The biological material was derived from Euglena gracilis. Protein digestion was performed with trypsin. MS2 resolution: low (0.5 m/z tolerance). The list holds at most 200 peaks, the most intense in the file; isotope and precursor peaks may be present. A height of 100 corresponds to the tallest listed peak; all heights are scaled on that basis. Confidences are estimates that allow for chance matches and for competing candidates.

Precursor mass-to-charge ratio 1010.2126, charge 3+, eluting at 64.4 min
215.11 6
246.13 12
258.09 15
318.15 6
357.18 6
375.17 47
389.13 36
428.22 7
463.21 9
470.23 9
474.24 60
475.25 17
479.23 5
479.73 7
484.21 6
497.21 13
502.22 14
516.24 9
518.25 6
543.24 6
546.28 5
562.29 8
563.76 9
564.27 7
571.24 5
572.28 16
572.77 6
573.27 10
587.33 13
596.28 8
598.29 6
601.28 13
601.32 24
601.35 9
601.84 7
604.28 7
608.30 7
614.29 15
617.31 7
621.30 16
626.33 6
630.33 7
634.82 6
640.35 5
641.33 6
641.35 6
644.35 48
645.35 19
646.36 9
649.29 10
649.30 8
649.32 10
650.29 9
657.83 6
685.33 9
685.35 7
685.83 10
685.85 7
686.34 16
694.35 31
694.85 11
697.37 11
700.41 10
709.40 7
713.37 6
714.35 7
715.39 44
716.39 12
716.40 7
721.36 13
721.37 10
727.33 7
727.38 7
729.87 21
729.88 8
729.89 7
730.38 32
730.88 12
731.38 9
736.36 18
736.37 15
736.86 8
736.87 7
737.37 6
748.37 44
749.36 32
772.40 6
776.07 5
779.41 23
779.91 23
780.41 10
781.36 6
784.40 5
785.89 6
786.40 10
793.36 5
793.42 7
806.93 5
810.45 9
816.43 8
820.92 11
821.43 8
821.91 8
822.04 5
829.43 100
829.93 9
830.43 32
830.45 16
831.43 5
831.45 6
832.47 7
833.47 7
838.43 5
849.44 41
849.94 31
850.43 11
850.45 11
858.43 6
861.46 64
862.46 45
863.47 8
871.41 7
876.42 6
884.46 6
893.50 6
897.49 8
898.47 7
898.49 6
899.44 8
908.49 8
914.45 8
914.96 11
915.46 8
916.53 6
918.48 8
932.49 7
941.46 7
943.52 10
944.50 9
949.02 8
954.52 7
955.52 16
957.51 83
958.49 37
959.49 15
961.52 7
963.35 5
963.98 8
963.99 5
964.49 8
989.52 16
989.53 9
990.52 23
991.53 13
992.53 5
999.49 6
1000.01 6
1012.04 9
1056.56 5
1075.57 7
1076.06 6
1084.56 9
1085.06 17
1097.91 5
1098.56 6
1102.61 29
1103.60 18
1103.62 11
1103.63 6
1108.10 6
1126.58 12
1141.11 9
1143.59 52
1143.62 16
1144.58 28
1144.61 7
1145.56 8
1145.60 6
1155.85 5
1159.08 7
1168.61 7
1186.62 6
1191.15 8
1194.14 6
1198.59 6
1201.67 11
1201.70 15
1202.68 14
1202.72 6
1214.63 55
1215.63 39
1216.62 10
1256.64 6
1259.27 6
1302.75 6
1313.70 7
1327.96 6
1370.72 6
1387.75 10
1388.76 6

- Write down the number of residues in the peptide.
  29 residues.

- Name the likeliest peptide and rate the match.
  WAMLFVLGALVGEAVTGVAWQNAGLVEAR
Certainty: 99%

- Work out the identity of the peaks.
  246.13 = y2+; 258.09 = b2+; 357.18 = y3-H2O+; 375.17 = y3+; 389.13 = b3+; 474.24 = y4+; 475.25 = y4+ M+1; 484.21 = b4-H2O+; 502.22 = b4+; 572.28 = y10++; 587.33 = y5+; 621.30 = a5+; 626.33 = y6-H2O+; 644.35 = y6+; 645.35 = y6+ M+1; 649.29 = b5+; 697.37 = y7-H2O+; 715.39 = y7+; 716.39 = y7+ M+1; 729.87 = b14++; 736.36 = y14++; 748.37 = b6+; 779.41 = b15++; 786.40 = y15++; 829.43 = y8+; 829.93 = b16++; 849.44 = b17-H2O++; 861.46 = b7+; 862.46 = b7+ M+1; 908.49 = b18++; 914.96 = y18++; 918.48 = b8+; 943.52 = b19++; 957.51 = y9+; 958.49 = y9+ M+1; 963.98 = y19++; 989.52 = b9+; 1085.06 = y22++; 1102.61 = b10+; 1103.60 = b10+ M+1; 1126.58 = y10-NH3+; 1141.11 = y23++; 1143.59 = y10+; 1191.15 = y24++; 1201.70 = b11+; 1202.68 = b11+ M+1; 1214.63 = y11+; 1215.63 = y11+ M+1; 1313.70 = y12+; 1370.72 = y13+; 1387.75 = b13+; 1388.76 = b13+ M+1

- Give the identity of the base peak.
  m/z: 829.43 | Ion: y8+ | Description: the last 8 residues (NAGLVEAR), charge 1+

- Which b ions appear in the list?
  b2, b3, b4, b5, b6, b7, b8, b9, b10, b11, b13, b14, b15, b16, b18 and b19.

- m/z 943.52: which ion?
  The peak at m/z 943.52 is the ion b19++, which here means the first 19 residues (WAMLFVLGALVGEAVTGVA), charge 2+.